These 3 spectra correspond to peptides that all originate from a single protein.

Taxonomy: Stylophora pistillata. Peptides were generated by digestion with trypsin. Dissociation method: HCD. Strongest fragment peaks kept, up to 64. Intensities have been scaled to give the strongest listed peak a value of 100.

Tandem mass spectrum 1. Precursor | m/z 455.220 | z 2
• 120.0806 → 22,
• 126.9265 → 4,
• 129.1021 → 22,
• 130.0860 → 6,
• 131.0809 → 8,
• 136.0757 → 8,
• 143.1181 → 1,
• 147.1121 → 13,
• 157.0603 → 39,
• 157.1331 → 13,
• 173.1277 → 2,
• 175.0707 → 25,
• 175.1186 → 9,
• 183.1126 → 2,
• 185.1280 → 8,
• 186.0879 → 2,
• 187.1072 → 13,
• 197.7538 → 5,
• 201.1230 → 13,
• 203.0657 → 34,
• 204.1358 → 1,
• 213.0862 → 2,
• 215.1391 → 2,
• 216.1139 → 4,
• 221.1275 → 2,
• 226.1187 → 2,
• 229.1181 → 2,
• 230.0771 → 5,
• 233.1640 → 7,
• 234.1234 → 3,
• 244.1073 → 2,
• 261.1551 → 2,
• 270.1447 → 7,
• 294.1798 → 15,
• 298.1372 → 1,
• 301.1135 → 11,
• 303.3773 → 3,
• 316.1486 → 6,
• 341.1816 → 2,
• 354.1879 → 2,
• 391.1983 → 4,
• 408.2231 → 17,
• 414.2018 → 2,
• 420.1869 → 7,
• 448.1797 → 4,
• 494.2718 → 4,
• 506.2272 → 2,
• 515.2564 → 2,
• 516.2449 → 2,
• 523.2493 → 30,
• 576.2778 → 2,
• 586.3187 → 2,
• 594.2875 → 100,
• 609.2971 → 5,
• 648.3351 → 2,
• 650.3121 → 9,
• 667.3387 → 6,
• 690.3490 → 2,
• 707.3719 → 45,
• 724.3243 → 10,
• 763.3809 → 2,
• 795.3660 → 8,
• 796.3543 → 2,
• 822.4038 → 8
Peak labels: y5 (594.29) | y6 (707.37) | b2 (203.07) | y4 (523.25) | a2 (175.07) | y1-H2O (129.10) | imm F (120.08) | y3 (408.22) | y2 (294.18) | int(IA-CO) (157.13) | int(DI-CO) (201.12) | y1 (147.11) | int(ADN) (301.11) | y7 (822.40) | int(IA) (185.13) | y1-NH3 (130.09) | b3 (316.15) | int(DN) (230.08) | y3-NH3 (391.20) | int(ADNF) (448.18) | y5-H2O (576.28) | y4-NH3 (506.23) | y6++ (354.19) | int(DI) (229.12) | y6-NH3 (690.35) | b3-H2O (298.14)
Interpretation: SDIADNFK
Estimated confidence: confident, 99%

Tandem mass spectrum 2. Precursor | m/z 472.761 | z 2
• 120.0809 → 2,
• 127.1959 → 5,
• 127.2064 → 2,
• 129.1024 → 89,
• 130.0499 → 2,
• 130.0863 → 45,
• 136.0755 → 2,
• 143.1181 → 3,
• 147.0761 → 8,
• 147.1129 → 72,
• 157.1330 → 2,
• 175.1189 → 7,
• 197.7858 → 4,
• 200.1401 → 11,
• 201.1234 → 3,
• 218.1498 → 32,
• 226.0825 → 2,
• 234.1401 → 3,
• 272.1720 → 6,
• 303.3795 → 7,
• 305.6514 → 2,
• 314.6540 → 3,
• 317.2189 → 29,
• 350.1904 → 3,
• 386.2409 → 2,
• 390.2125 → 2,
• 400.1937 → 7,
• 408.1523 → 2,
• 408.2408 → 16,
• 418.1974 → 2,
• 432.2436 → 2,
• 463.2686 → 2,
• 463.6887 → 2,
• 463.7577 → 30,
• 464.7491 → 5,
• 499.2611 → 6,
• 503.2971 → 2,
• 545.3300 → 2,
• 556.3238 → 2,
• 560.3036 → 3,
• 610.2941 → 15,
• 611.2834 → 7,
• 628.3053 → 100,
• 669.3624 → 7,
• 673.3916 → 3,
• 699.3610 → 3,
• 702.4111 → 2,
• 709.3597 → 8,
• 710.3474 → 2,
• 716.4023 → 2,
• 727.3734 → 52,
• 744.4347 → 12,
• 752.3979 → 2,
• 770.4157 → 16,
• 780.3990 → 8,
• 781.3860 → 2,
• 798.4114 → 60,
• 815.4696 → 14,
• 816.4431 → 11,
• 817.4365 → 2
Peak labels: b5 (628.31) | y1-H2O (129.10) | y1 (147.11) | b7 (798.41) | b6 (727.37) | y1-NH3 (130.09) | y2 (218.15) | precursor-H2O++ (463.76) | y3 (317.22) | a7 (770.42) | y7++ (408.24) | b5-H2O (610.29) | y7 (815.47) | y2-H2O (200.14) | b7-H2O (780.40) | b6-H2O (709.36) | b5-NH3 (611.28) | b3 (400.19) | int(NRID) (499.26) | y2-NH3 (201.12) | b5++ (314.65) | b7-NH3 (781.39) | y4 (432.24) | b6-NH3 (710.35) | b5-H2O++ (305.65) | y5 (545.33) | b2-H2O (226.08)
Interpretation: ENRIDVAK
Estimated confidence: confident, 99%

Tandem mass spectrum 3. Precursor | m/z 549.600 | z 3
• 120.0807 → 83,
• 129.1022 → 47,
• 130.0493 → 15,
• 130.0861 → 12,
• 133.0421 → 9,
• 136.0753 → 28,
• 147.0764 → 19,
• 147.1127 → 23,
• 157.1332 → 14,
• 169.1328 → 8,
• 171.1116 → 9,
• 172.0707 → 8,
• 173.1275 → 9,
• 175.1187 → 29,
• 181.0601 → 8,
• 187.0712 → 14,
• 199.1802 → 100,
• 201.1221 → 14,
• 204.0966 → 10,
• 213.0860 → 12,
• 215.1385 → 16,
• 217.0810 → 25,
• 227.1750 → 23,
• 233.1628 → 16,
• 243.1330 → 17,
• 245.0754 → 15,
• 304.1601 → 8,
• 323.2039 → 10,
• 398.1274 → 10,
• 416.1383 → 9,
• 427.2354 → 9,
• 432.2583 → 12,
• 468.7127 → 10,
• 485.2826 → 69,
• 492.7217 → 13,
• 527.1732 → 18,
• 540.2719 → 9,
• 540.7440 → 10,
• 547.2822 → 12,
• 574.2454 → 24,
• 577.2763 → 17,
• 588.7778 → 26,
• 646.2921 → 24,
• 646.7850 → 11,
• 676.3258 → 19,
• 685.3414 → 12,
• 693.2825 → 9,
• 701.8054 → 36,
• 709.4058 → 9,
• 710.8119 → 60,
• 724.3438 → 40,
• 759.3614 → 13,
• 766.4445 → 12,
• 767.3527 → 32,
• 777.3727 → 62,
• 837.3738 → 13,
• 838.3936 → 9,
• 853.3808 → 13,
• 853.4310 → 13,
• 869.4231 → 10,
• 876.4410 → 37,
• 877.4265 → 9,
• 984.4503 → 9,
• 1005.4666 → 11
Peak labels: a2 (199.18) | y6 (777.37) | y12++ (710.81) | y1-H2O (129.10) | y7 (876.44) | y12-H2O++ (701.81) | y13++ (767.35) | y10++ (588.78) | y11++ (646.29) | b2 (227.18) | y1 (147.11) | y5 (676.33) | y6-H2O (759.36) | y3 (432.26) | y4 (547.28) | y1-NH3 (130.09) | int(EDGN) (416.14)
Interpretation: IIEDGNEVTEDREK
Estimated confidence: confident, 99%

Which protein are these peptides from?
Ankyrin-3 (Ank3, A0A2B4SBY2).